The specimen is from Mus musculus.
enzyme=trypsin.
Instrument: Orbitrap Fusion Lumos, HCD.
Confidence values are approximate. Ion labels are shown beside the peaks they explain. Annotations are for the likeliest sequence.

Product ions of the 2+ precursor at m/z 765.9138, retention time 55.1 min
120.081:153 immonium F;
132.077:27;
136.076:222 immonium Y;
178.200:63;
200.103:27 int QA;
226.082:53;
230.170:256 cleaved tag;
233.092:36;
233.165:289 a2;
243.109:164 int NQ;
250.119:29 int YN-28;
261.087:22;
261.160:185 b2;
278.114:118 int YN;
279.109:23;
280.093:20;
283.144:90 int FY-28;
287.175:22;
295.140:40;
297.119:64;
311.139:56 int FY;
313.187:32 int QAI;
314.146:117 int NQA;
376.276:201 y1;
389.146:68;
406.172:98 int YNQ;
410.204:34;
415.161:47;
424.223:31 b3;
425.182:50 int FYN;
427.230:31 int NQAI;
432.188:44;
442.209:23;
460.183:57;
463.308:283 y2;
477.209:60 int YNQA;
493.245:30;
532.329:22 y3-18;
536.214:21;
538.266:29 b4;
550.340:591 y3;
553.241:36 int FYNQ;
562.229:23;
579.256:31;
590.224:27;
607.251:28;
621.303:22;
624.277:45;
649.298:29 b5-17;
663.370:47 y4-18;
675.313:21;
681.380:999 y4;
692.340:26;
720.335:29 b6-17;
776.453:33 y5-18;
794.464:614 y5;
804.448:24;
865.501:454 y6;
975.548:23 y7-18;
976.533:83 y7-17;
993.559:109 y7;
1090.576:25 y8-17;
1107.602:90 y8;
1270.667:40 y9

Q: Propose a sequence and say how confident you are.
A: IFYNQAIMSSK[TMT6plex] 99%

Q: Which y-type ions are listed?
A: y1, y2, y3, y4, y5, y6, y7, y8 and y9.

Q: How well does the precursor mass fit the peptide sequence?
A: Theoretical m/z 765.9130; mass error +1.0 ppm.